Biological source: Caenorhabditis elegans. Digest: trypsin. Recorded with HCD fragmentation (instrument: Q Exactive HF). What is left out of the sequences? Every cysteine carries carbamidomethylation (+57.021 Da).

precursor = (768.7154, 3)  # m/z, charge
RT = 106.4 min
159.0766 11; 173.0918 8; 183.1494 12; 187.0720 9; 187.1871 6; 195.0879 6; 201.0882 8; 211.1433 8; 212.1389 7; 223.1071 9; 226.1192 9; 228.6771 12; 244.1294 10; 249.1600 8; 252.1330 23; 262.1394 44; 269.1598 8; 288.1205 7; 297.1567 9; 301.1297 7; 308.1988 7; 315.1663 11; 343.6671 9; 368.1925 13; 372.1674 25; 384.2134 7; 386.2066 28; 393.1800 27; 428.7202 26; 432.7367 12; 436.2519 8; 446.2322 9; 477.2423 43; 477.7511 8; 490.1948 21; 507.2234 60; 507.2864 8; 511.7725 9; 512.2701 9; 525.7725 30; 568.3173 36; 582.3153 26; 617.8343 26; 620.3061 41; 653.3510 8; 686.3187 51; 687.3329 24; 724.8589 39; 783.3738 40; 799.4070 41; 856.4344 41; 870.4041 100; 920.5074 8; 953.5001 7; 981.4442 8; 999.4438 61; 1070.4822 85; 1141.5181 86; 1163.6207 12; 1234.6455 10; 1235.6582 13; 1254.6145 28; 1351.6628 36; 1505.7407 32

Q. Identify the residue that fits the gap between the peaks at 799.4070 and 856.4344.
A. Gap of 57.0274 observed, consistent with residue mass 57.0215 for glycine (G).

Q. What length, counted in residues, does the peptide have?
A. Peptide length = 21 residues.

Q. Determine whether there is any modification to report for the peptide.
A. No modification to report.

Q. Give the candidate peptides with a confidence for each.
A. ADKAYHIGPPLAAESYLNMDK
ID confidence: 99%
Also possible: -

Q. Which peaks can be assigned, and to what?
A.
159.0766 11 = a2; 173.0918 8 = int(AE-28); 183.1494 12 = int(PL-28); 187.0720 9 = b2; 187.1871 6 = unknown; 195.0879 6 = unknown; 201.0882 8 = int(AE); 211.1433 8 = int(PL); 212.1389 7 = unknown; 223.1071 9 = unknown; 226.1192 9 = unknown; 228.6771 12 = unknown; 244.1294 10 = y2-18; 249.1600 8 = unknown; 252.1330 23 = int(GPP); 262.1394 44 = y2; 269.1598 8 = unknown; 288.1205 7 = int(AES); 297.1567 9 = b3-18; 301.1297 7 = int(YH); 308.1988 7 = int(PPL); 315.1663 11 = b3; 343.6671 9 = b6^2+; 368.1925 13 = b4-18; 372.1674 25 = int(AYH); 384.2134 7 = unknown; 386.2066 28 = b4; 393.1800 27 = y3; 428.7202 26 = b8^2+; 432.7367 12 = unknown; 436.2519 8 = unknown; 446.2322 9 = unknown; 477.2423 43 = b9^2+; 477.7511 8 = unknown; 490.1948 21 = y4-17; 507.2234 60 = y4; 507.2864 8 = unknown; 511.7725 9 = unknown; 512.2701 9 = unknown; 525.7725 30 = b10^2+; 568.3173 36 = unknown; 582.3153 26 = b11^2+; 617.8343 26 = b12^2+; 620.3061 41 = y5; 653.3510 8 = b13^2+; 686.3187 51 = b6; 687.3329 24 = unknown; 724.8589 39 = y13^2+; 783.3738 40 = y6; 799.4070 41 = b7; 856.4344 41 = b8; 870.4041 100 = y7; 920.5074 8 = unknown; 953.5001 7 = unknown; 981.4442 8 = y8-18; 999.4438 61 = y8; 1070.4822 85 = y9; 1141.5181 86 = y10; 1163.6207 12 = b11; 1234.6455 10 = b12; 1235.6582 13 = b12 iso1; 1254.6145 28 = y11; 1351.6628 36 = y12; 1505.7407 32 = y14

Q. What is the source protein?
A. Methylcrotonoyl-CoA carboxylase subunit alpha, mitochondrial (mccc-1, O45430), residues 62 to 82.

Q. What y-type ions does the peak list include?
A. y2, y3, y4, y5, y6, y7, y8, y9, y10, y11, y12, y13 and y14.

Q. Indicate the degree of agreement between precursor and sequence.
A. That is an error of -0.5 ppm, since the calculated m/z is 768.7158.